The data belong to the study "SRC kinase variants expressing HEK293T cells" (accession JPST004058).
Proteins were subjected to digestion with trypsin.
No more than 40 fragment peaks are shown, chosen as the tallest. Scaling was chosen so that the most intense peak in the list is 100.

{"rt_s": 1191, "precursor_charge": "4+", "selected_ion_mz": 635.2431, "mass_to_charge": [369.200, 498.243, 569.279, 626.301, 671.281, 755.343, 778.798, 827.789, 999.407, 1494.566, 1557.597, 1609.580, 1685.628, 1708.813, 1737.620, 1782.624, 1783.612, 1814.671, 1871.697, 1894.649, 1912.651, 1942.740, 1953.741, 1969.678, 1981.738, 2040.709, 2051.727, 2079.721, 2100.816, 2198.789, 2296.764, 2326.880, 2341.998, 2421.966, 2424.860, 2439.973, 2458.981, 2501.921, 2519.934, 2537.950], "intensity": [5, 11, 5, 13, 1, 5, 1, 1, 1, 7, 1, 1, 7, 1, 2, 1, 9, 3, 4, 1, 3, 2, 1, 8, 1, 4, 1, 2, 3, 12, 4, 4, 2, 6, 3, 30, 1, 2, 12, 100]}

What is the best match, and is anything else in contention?
LKFS[+79.9663]DEEDGRDS[+79.9663]DEEGAEGHR
Reliability: 0.99

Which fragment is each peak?
y3+ at 369.200, y4+ at 498.243, y5+ at 569.279, y6+ at 626.301, b5+ at 671.281, y7+ at 755.343, b13-H3PO4++ at 778.798, b13++ at 827.789, y9+ at 999.407, y13+ at 1494.566, y14+ at 1609.580, b14-H3PO4+ at 1685.628, b14+ at 1783.612, b15-H3PO4+ at 1814.671, b16-H3PO4+ at 1871.697, b15-H2O+ at 1894.649, b15+ at 1912.651, b17-H3PO4+ at 1942.740, b16+ at 1969.678, b17+ at 2040.709, y18-H3PO4+ at 2051.727, y19-H3PO4+ at 2198.789, y19+ at 2296.764, y20-H3PO4+ at 2326.880, y20+ at 2424.860, precursor+ at 2537.950

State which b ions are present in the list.
b5, b13, b14, b15, b16 and b17.